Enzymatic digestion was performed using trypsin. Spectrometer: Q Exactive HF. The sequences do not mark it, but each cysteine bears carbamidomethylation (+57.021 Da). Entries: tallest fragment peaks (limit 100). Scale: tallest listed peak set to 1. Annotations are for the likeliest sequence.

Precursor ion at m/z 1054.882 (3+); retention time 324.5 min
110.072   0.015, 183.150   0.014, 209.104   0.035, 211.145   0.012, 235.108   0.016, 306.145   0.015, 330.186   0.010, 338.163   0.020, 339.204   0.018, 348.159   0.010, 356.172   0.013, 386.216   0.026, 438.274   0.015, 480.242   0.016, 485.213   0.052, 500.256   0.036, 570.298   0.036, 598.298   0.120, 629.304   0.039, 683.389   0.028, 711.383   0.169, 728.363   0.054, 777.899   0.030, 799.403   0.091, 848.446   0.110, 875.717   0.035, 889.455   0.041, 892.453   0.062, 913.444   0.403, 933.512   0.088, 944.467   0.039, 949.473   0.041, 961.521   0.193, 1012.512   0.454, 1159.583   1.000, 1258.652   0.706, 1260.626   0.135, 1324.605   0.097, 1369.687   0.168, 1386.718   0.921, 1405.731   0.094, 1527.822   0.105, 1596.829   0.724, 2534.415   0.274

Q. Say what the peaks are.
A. 110.072 is Imm-H, 183.150 is internal PI-CO, 209.104 is b2, 211.145 is internal PI, 306.145 is y6-H2O²⁺, 338.163 is b3-H2O, 339.204 is internal PIQ, 356.172 is b3, 386.216 is y4, 438.274 is internal PIQV, 485.213 is b4, 500.256 is y5, 570.298 is a5, 598.298 is b5, 629.304 is y6, 683.389 is a6, 711.383 is b6, 728.363 is y7, 799.403 is y8, 848.446 is b7, 913.444 is y9, 944.467 is b16-NH3²⁺, 961.521 is b8, 1012.512 is y10, 1159.583 is y11, 1258.652 is y12, 1260.626 is b11-CH4SO, 1369.687 is y13-NH3, 1386.718 is y13, 1596.829 is y15

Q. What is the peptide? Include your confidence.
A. HAFEIIHLM[Oxidation]TDKNPIQVFVNAVENGGPR [99%]

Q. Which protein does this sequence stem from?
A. 40S ribosomal protein S5, putative (BN1205_102420, B9PPE8, Toxoplasma gondii), residues 83 to 110.

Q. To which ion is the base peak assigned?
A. The m/z 1159.583 peak is y11, meaning the last 11 residues (FVNAVENGGPR), charge 1+.